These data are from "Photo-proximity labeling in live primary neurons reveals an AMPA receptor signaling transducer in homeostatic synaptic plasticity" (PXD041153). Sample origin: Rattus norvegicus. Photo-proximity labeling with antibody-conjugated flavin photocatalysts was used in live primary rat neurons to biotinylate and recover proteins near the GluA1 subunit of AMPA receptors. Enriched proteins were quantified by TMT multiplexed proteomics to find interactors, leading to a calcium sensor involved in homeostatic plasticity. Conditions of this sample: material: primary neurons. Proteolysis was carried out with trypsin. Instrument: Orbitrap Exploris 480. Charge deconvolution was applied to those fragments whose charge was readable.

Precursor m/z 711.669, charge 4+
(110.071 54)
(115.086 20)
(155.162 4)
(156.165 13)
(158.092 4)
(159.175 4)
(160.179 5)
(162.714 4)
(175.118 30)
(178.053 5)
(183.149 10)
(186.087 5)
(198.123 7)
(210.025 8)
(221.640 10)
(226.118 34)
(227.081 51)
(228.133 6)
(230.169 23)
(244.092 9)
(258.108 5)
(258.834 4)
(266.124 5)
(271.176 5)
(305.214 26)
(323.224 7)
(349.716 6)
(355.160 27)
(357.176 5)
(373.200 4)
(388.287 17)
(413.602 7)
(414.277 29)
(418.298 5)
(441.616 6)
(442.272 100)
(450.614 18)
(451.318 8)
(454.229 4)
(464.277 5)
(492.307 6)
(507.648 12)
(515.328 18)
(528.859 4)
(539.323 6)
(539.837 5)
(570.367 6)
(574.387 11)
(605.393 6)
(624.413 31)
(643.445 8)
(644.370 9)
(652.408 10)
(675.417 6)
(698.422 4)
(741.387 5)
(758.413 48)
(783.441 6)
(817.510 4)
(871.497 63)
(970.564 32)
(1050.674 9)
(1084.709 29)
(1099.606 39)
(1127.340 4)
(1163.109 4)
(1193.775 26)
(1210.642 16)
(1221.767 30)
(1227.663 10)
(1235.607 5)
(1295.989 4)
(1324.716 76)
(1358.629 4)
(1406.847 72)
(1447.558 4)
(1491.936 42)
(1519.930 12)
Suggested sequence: [+304.2071]-HPIK[+304.2071]HQGLPQEVLNENLLR
Confidence: 0.99
Modified residues: a TMTpro tag on the N-terminus and a TMTpro tag on K4
Share of listed intensity explained: 77%
Backbone bonds with an ion: 16 of 18
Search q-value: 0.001
Source protein: Alpha-S1-casein (CSN1S1, P02662)
Position in protein: 19-37
Protein's organism: Bos taurus
Order not shown by the fragments: N16-L18
Annotation: y1 at 175.118, y4 at 515.328, y5 at 644.370, y6 at 758.413, y7 at 871.497, y8 at 970.564, y9 at 1099.606, y10 at 1227.663, y11 at 1324.716, b1 at 442.272, b1 2+ at 221.640, b2 at 539.323, b3 at 652.408, b4 at 1084.709, b5 at 1221.767, b6 2+ at 675.417, b6 3+ at 450.614, b7 at 1406.847, b8 at 1519.930, y1-NH3 at 158.092, y2-NH3 at 271.176, y6-NH3 at 741.387, y10-NH3 at 1210.642, a1 at 414.277, a3 at 624.413, a5 at 1193.775, a8 at 1491.936, internal-QG at 186.087, internal-PQ-CO at 198.123, internal-PQ at 226.118, internal-LN at 228.133, internal-NE at 244.092, internal-QE at 258.108, internal-HQ at 266.124, internal-PQE at 355.160, internal-QEV at 357.176, internal-PQEV at 454.229, internal-K[+304.2071]H at 570.367, internal-PIK[+304.2071] at 643.445, internal-K[+304.2071]HQ at 698.422, imm(H) at 110.071, tag ion at 305.214